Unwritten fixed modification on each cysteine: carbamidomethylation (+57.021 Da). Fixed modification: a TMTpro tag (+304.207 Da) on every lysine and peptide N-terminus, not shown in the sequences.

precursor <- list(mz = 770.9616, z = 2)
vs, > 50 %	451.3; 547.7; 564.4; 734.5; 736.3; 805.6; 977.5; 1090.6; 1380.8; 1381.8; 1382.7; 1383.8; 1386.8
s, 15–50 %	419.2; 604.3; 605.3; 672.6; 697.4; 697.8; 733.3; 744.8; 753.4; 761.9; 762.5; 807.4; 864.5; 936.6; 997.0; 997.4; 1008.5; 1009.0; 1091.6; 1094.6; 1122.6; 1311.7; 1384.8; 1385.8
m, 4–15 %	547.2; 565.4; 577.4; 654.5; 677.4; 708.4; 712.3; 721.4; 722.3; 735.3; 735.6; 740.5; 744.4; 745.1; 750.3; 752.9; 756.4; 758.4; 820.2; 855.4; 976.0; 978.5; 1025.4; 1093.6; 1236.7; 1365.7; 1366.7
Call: NWMAGILK
ID confidence: confident
Matched intensity: 42% | Order taken from the database: none
Interpreted peaks: 1090.6 -> b7; 977.5 -> b6; 451.3 -> y1; 736.3 -> b3; 734.5 -> y4; 564.4 -> y2; 805.6 -> y5; 761.9 -> precursor-H2O(2+); 1122.6 -> y7; 936.6 -> y6; 605.3 -> b2; 807.4 -> b4; 419.2 -> b1; 864.5 -> b5; 1091.6 -> b7 M+1; 677.4 -> y3; 978.5 -> b6 M+1; 577.4 -> a2; 565.4 -> y2 M+1; 708.4 -> a3

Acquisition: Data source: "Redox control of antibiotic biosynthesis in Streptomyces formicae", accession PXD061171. Organism of origin: Streptomyces formicae. Conditions of this sample: material: whole-cell biomass; medium: SFM agar; time: 5 days growth. Enzymatic digestion was performed using trypsin. Precursors were fragmented using CID; instrument: Orbitrap Eclipse. Fragments were measured at unit resolution, so match them within 0.5 m/z.